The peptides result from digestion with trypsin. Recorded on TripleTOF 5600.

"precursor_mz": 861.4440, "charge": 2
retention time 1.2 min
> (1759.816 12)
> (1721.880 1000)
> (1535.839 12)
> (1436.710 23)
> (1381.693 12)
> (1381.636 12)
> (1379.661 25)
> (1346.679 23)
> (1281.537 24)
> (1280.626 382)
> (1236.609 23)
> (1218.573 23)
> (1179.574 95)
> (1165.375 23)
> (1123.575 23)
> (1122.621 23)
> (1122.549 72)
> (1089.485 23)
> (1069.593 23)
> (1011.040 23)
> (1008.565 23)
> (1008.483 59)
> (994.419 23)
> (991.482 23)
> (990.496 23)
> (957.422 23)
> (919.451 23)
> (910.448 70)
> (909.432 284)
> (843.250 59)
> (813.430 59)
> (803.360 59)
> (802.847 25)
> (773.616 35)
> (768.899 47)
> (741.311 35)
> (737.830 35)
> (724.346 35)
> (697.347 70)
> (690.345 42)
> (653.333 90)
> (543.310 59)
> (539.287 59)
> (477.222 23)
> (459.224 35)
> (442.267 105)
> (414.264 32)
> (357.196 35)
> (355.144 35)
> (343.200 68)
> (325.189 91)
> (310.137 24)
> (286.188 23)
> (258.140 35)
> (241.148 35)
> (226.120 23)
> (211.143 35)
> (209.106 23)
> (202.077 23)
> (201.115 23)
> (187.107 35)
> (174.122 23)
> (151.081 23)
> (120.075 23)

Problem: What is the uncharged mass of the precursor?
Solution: Evaluating 2 × (m/z − 1.00728) gives 1720.873 Da.

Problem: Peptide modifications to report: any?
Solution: No reportable modification.

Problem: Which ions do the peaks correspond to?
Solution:
  187.11 b2+
  325.19 b4-H2O+
  343.20 b4+
  442.27 b5+
  539.29 y5+
  543.31 b6+
  653.33 y6+
  690.35 y14++
  697.35 b8-NH3+
  909.43 y9+
  990.50 y10-H2O+
  991.48 y10-NH3+
  1122.55 y11+
  1179.57 y12+
  1280.63 y13+
  1346.68 b14+
  1436.71 y15+
  1721.88 prec+

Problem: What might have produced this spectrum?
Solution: SVVGVTGNVGQANYSAAK
Match probability: 99%